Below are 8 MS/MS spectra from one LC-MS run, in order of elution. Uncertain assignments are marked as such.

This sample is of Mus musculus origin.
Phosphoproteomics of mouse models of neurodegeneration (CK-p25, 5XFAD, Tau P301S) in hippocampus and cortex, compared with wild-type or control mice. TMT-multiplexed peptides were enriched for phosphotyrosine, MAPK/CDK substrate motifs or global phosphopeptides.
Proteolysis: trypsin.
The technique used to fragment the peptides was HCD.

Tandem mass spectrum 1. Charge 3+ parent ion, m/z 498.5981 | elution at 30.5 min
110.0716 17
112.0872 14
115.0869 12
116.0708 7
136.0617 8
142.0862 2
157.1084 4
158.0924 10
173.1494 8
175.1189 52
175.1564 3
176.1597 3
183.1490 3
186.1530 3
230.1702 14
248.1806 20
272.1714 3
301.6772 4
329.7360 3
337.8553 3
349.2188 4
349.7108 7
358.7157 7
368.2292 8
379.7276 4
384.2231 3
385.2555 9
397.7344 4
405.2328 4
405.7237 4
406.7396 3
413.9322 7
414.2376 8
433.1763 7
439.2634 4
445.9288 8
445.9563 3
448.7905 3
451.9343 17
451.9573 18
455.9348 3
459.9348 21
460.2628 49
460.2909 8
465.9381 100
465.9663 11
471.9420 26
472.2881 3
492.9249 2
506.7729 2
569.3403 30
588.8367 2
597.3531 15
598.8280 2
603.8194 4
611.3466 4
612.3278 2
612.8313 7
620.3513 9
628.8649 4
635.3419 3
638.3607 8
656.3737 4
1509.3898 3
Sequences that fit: {"[+229.1629]-TRDRS[+79.9663]PSPLR": "99%"}
PTMs: a TMT 6/10/11-plex tag on the N-terminus and phosphorylation on S5; Calculated mass: 1492.7714 Da
Explained peaks: 175.1189 y1; 385.2555 y3; 472.2881 y4; 569.3403 y5; 301.6772 b3^2; 379.7276 b4^2; 157.1084 y1-H2O; 158.0924 y1-NH3; 368.2292 y3-NH3; 638.3607 y6-H3PO4; 397.7344 y7-H3PO4^2; 414.2376 b5-H3PO4^2; 611.3466 b9-H3PO4^2; 465.9381 precursor-H3PO4^3; 492.9249 precursor-NH3^3; 112.0872 imm(R-NH3); 230.1702 cleaved tag

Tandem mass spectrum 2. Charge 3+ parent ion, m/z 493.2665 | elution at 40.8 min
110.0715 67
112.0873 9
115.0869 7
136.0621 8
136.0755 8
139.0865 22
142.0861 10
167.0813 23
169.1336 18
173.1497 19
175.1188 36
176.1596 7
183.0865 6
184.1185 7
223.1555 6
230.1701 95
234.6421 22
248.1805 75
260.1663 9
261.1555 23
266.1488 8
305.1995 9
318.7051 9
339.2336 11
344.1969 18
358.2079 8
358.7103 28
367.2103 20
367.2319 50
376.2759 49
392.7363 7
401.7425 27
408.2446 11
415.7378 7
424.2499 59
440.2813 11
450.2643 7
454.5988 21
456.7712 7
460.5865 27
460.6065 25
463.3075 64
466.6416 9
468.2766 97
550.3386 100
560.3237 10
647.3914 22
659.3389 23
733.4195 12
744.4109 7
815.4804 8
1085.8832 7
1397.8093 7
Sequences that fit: {"[+229.1629]-HTPVS[+79.9663]PSSK[+229.1629]": "99%"}
PTMs: a TMT 6/10/11-plex tag on the N-terminus, phosphorylation on S5 and a TMT 6/10/11-plex tag on K9; Calculated mass: 1476.7743 Da
Explained peaks: 376.2759 y1; 463.3075 y2; 550.3386 y3; 647.3914 y4; 367.2319 b1; 184.1185 b1^2; 468.2766 b2; 234.6421 b2^2; 223.1555 y2-H2O^2; 358.7103 y5-H3PO4^2; 815.4804 y6-H3PO4; 408.2446 y6-H3PO4^2; 456.7712 y7-H3PO4^2; 450.2643 b2-H2O; 733.4195 b5-H3PO4; 367.2103 b5-H3PO4^2; 415.7378 b6-H3PO4^2; 339.2336 a1; 440.2813 a2; 460.6065 precursor-H3PO4^3; 110.0715 imm(H); 230.1701 cleaved tag

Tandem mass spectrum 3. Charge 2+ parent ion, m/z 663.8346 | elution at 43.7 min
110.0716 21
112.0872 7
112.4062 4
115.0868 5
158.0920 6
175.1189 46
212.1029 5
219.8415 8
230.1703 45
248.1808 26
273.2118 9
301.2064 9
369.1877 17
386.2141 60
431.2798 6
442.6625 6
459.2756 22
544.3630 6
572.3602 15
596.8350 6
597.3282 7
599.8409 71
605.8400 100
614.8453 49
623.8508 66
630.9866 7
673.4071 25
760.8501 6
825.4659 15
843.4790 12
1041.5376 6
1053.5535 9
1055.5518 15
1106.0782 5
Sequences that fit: {"[+229.1629]-AGTITST[+79.9663]PNR": "80%", "[+229.1629]-AGTITS[+79.9663]TPNR": "15%"}
Explained peaks (first sequence): 175.1189 y1; 386.2141 y3; 301.2064 b1; 459.2756 b3; 572.3602 b4; 673.4071 b5; 158.0920 y1-NH3; 369.1877 y3-NH3; 843.4790 b7-H3PO4; 273.2118 a1; 431.2798 a3; 544.3630 a4; 614.8453 precursor-H3PO4^2; 112.0872 imm(R-NH3); 230.1703 cleaved tag

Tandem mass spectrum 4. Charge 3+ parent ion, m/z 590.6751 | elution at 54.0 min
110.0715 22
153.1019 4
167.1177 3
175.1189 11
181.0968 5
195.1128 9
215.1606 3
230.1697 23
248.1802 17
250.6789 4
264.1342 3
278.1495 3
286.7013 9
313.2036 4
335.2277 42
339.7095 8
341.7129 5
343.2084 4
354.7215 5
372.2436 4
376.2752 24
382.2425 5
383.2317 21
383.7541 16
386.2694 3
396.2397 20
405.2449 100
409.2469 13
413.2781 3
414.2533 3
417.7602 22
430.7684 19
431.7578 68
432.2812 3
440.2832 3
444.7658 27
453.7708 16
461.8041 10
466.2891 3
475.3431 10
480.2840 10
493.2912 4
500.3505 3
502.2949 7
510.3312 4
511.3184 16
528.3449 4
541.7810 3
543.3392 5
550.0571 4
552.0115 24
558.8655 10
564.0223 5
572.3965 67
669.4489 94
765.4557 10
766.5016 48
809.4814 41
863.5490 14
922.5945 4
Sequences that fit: {"[+229.1629]-RAAPT[+79.9663]TPPPPVK[+229.1629]": "70%", "[+229.1629]-RAAPTT[+79.9663]PPPPVK[+229.1629]": "30%"}
Explained peaks (first sequence): 376.2752 y1; 475.3431 y2; 572.3965 y3; 286.7013 y3^2; 669.4489 y4; 335.2277 y4^2; 766.5016 y5; 383.7541 y5^2; 863.5490 y6; 432.2812 y6^2; 386.2694 b1; 528.3449 b3; 313.2036 b4^2; 440.2832 b2-NH3; 510.3312 b3-H2O; 511.3184 b3-NH3; 354.7215 b5-H3PO4^2; 809.4814 b6-H3PO4; 405.2449 b6-H3PO4^2; 453.7708 b7-H3PO4^2; 502.2949 b8-H3PO4^2; 500.3505 a3; 167.1177 int. PP-CO; 195.1128 int. PP; 230.1697 cleaved tag

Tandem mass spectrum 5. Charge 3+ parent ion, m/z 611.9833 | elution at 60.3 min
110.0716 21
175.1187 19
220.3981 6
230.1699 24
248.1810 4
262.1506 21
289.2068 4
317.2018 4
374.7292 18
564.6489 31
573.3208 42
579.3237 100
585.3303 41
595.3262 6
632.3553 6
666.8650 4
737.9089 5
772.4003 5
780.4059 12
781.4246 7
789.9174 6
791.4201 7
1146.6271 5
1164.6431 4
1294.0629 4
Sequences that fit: {"[+229.1629]-SS[+79.9663]SVTSIDK[+229.1629]ESR": "45%", "[+229.1629]-SSS[+79.9663]VTSIDK[+229.1629]ESR": "40%", "[+229.1629]-S[+79.9663]SSVTSIDK[+229.1629]ESR": "10%"}
Explained peaks (first sequence): 175.1187 y1; 262.1506 y2; 374.7292 y4^2; 1164.6431 y8; 632.3553 y9^2; 317.2018 b1; 1146.6271 y8-H2O; 666.8650 y10-H2O^2; 737.9089 b10-H3PO4^2; 781.4246 b11-H3PO4^2; 289.2068 a1; 579.3237 precursor-H3PO4^3; 230.1699 cleaved tag

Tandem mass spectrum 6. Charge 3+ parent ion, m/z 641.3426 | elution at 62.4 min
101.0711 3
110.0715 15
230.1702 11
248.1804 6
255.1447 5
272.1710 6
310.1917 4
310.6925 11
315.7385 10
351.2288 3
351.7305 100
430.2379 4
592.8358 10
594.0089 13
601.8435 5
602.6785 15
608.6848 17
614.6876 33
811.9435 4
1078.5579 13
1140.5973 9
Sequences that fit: {"[+229.1629]-K[+229.1629]DPSQTS[+79.9663]PLGTPR": "65%", "[+229.1629]-K[+229.1629]DPS[+79.9663]QTSPLGTPR": "10%", "[+229.1629]-K[+229.1629]DPSQT[+79.9663]SPLGTPR": "10%", "other": "15%"}
Explained peaks (first sequence): 272.1710 y2; 430.2379 y4; 351.7305 b2^2; 255.1447 y2-NH3; 592.8358 b7-H3PO4^2; 608.6848 precursor-H3PO4^3; 101.0711 imm(Q); 230.1702 cleaved tag

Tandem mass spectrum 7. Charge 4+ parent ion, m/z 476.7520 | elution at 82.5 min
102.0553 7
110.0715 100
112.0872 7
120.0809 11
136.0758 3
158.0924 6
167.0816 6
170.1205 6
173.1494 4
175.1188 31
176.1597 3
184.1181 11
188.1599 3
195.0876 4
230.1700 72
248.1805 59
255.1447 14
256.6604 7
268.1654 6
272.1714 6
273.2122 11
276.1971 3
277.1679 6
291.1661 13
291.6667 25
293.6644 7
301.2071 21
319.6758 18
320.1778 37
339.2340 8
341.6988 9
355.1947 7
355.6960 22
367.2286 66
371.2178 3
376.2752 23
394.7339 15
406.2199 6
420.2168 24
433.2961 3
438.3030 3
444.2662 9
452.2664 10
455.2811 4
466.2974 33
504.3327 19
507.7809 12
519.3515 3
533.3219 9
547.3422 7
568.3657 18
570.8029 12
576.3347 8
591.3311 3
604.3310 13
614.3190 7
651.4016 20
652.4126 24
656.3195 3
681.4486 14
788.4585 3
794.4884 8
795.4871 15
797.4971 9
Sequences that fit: {"[+229.1629]-HVLSGS[+79.9663]PEHFQK[+229.1629]": "90%", "[+229.1629]-HVLS[+79.9663]GSPEHFQK[+229.1629]": "5%"}
PTMs: a TMT 6/10/11-plex tag on the N-terminus, phosphorylation on S6 and a TMT 6/10/11-plex tag on K12; Calculated mass: 1902.9759 Da
Explained peaks (first sequence): 376.2752 y1; 504.3327 y2; 651.4016 y3; 788.4585 y4; 394.7339 y4^2; 507.7809 y6^2; 367.2286 b1; 184.1181 b1^2; 466.2974 b2; 570.8029 y8-H3PO4^2; 614.3190 y9-H3PO4^2; 339.2340 a1; 438.3030 a2; 102.0553 imm(E); 110.0715 imm(H); 120.0809 imm(F); 230.1700 cleaved tag

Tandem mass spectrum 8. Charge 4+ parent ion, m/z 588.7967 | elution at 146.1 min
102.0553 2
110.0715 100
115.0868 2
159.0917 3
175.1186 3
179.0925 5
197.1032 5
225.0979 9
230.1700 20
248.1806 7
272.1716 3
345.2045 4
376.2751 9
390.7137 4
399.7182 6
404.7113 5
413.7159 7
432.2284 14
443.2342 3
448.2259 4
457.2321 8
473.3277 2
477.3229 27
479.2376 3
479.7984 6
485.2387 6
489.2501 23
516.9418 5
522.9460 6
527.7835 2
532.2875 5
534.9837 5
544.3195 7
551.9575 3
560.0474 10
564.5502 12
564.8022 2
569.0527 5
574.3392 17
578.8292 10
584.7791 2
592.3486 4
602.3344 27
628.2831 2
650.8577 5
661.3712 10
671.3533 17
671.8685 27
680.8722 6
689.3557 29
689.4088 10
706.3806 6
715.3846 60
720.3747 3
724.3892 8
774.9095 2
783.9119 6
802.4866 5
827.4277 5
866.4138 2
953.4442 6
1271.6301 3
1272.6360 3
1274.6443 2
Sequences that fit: {"[+229.1629]-SNGLSHSWS[+79.9663]ERIPDTK[+229.1629]": "80%", "[+229.1629]-SNGLSHS[+79.9663]WSERIPDTK[+229.1629]": "10%", "other": "10%"}
Explained peaks (first sequence): 376.2751 y1; 477.3229 y2; 592.3486 y3; 689.4088 y4; 345.2045 y4^2; 802.4866 y5; 479.7984 y6^2; 544.3195 y7^2; 574.3392 y3-H2O; 578.8292 y8-H3PO4^2; 671.8685 y9-H3PO4^2; 715.3846 y10-H3PO4^2; 783.9119 y11-H3PO4^2; 827.4277 y12-H3PO4^2; 671.3533 b5-NH3; 404.7113 b6-NH3^2; 448.2259 b7-NH3^2; 197.1032 int. SH-CO; 225.0979 int. SH; 102.0553 imm(E); 110.0715 imm(H); 159.0917 imm(W); 230.1700 cleaved tag